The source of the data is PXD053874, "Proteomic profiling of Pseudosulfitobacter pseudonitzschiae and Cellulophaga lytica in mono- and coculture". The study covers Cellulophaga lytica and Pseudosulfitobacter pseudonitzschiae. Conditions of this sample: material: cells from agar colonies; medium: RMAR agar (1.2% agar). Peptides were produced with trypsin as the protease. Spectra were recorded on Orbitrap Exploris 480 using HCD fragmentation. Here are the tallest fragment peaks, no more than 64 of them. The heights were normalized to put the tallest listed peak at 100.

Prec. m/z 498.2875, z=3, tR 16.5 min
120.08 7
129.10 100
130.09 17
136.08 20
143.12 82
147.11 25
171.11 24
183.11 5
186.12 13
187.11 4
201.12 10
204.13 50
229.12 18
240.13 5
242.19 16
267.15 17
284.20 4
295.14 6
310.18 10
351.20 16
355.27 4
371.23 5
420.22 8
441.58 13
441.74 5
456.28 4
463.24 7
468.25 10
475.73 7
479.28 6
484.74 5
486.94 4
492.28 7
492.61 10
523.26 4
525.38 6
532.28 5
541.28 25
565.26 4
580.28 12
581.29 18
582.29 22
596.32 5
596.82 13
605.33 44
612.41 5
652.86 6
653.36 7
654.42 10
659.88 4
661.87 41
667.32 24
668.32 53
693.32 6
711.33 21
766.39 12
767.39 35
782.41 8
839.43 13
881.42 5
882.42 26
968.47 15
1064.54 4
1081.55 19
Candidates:
1. GLLKIEKENGTYK, 99%
Modified residues: none
Calculated mass: 1491.8297 Da
Error: +7.3 ppm
Matched intensity: 63%
Cleavages seen: 11 of 12
Source protein: Nicotinamide phosphoribosyltransferase (Celly_1696, F0RAW4)
Precursor neutral mass: 1491.841 Da
Stretches of unproven order: G10-T11
Peak labels: 147.11 [y1]; 310.18 [y2]; 468.25 [y4]; 582.29 [y5]; 711.33 [y6]; 839.43 [y7]; 420.22 [y7^2]; 968.47 [y8]; 484.74 [y8^2]; 1081.55 [y9]; 541.28 [y9^2]; 605.33 [y10^2]; 661.87 [y11^2]; 441.58 [y11^3]; 479.28 [y12^3]; 171.11 [b2]; 284.20 [b3]; 525.38 [b5]; 654.42 [b6]; 456.28 [b8^2]; 129.10 [y1-H2O]; 130.09 [y1-NH3]; 565.26 [y5-NH3]; 693.32 [y6-H2O]; 475.73 [y8-H2O^2]; 532.28 [y9-H2O^2]; 596.32 [y10-H2O^2]; 596.82 [y10-NH3^2]; 652.86 [y11-H2O^2]; 653.36 [y11-NH3^2]; 143.12 [a2]; 492.28 [p-H2O^3]; 492.61 [p-NH3^3]; 242.19 [internal LK]; 355.27 [internal LLK]; 371.23 [internal KIE]; 136.08 [imm. Y]